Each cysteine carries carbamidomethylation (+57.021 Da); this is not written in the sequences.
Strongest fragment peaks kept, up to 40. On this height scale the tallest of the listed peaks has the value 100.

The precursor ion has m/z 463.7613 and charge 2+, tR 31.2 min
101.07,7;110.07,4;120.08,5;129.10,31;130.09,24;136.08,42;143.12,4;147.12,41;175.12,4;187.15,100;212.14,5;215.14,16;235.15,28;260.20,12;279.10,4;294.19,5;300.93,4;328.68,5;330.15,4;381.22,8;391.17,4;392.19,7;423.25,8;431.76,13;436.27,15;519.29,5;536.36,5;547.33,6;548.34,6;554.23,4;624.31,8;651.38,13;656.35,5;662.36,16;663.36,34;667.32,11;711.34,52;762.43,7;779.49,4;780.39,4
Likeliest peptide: M[Oxidation]KDYLIK (confident, 99%)
Mods: oxidation on M1
Theoretical neutral mass: 925.4943 Da
Mass error: +14.8 ppm
Share of listed intensity explained: 38%
Backbone bonds with an ion: 6 of 6
From protein: 33 kDa chaperonin (hslO, A0A1D2KFB8)
Position in protein: 1-7
Taxon: Brochothrix thermosphacta
Measured neutral mass: 925.508 Da
Residues whose order the peaks leave open: none
Annotation:
- 136.08: immonium Y
- 147.12: y1
- 129.10: y1-H2O
- 130.09: y1-NH3
- 431.76: precursor-CH4SO++
- 651.38: y5
- 260.20: y2
- 667.32: b5
- 392.19: internal-DYL
- 536.36: y4
- 212.14: b2-CH4SO
- 391.17: b3
- 554.23: b4
- 779.49: y6

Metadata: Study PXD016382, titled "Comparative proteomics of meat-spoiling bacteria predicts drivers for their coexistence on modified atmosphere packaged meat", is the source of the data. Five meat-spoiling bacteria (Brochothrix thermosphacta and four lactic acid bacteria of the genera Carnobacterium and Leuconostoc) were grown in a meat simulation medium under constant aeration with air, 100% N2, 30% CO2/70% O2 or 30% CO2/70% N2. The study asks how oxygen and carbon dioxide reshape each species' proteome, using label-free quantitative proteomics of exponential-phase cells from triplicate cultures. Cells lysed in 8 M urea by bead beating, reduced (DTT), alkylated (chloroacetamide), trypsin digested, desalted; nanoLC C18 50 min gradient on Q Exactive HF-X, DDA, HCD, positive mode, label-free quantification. Sample conditions: material: bacterial cells; medium: meat simulation medium; time: exponential growth phase. Proteolysis was carried out with trypsin. Spectra were recorded on Q Exactive HF-X using HCD fragmentation.